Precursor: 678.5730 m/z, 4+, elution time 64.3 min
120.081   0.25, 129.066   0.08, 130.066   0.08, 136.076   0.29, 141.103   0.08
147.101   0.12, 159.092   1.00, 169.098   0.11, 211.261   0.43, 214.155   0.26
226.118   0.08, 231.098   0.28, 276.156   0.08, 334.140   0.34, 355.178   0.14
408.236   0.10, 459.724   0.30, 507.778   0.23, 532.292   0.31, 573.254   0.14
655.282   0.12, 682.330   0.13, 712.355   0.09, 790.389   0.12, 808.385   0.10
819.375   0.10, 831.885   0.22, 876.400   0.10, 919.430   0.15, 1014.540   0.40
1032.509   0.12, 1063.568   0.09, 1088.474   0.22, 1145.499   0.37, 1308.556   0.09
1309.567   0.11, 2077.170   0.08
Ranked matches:
- QLWWGHQIPAWYGPDGHC[Carbamidomethyl]FVEK (strong)
Molecular formula: C129H171N33O31S; Theoretical neutral mass: 2710.2539 Da; Organism: Brucella abortus; Neutral mass: 2710.263 Da
Fragment ions: y2 276.156, y5 682.330, y6 819.375, y7 876.400, y9 1088.474, y10 1145.499, y10²⁺ 573.254, y11 1308.556, y14²⁺ 831.885, b6 808.385, y2-NH3²⁺ 130.066, b6-H2O 790.389, b7-NH3 919.430, b7-H2O²⁺ 459.724, b8-NH3 1032.509, a2 214.155, internal PA-CO 141.103, internal PA 169.098, internal PAW 355.178, F immonium 120.081, Y immonium 136.076, W immonium 159.092, y11+i 1309.567

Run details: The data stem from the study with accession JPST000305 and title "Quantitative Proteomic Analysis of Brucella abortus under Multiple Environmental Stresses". Taxonomy: Brucella abortus. Conditions of this sample: strain: 104-M; material: cells. For digestion, trypsin was used. Spectrometer: Q Exactive.